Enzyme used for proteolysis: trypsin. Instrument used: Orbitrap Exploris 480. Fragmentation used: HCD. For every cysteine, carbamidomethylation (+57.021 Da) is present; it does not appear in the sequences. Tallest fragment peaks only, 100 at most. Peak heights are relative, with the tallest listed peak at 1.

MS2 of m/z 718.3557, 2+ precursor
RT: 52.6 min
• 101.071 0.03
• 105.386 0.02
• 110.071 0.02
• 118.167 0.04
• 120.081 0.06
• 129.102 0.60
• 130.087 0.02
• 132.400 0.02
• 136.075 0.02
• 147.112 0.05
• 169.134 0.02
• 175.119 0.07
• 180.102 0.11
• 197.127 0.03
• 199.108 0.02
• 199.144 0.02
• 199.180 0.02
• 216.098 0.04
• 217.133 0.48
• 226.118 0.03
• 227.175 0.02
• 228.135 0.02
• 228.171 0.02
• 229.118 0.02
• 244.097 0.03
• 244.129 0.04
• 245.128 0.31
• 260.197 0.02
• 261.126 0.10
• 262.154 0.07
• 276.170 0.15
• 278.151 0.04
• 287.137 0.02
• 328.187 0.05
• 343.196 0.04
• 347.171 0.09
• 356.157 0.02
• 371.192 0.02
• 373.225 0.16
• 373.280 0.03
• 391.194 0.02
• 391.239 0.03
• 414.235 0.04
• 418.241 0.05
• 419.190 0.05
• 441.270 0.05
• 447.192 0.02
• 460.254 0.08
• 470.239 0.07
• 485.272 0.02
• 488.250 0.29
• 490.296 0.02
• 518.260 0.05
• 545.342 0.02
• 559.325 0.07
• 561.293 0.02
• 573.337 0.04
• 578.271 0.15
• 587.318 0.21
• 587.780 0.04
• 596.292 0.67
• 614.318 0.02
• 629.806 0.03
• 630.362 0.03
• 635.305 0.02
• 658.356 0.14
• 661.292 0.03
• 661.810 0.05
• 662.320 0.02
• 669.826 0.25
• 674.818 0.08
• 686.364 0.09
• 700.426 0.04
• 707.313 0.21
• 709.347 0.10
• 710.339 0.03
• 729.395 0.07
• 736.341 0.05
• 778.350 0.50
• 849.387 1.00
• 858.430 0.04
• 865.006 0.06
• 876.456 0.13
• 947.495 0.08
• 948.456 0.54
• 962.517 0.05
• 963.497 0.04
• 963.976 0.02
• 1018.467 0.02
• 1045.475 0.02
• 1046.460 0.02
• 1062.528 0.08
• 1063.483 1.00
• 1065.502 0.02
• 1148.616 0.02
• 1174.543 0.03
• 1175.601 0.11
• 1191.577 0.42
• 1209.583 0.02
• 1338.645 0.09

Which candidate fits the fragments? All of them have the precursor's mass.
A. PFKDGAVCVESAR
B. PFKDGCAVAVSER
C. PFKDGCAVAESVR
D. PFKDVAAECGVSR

Answer: D

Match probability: 99%
Marked peaks:
ion	m/z
y8	849.387
y10	1063.483
y11++	596.292
y9	948.456
y7	778.350
a2	217.133
y11	1191.577
b2	245.128
b4	488.250
y12++	669.826
b5	587.318
y6	707.313
b3	373.225
y5	578.271
FK internal	276.170
b6	658.356
parent-H2O++	709.347
y12	1338.645
a4	460.254
b4-H2O	470.239
a5	559.325
b7	729.395
y2	262.154
y1	175.119
imm(F)	120.081
y4	418.241
b8	858.430
b11++	587.780
KD internal	244.129
KDV internal	343.196
KDVA internal	414.235
a6	630.362
FKD internal	391.194
y10-NH3	1046.460
VAAE internal	371.192
y10-H2O	1045.475
b9	1018.467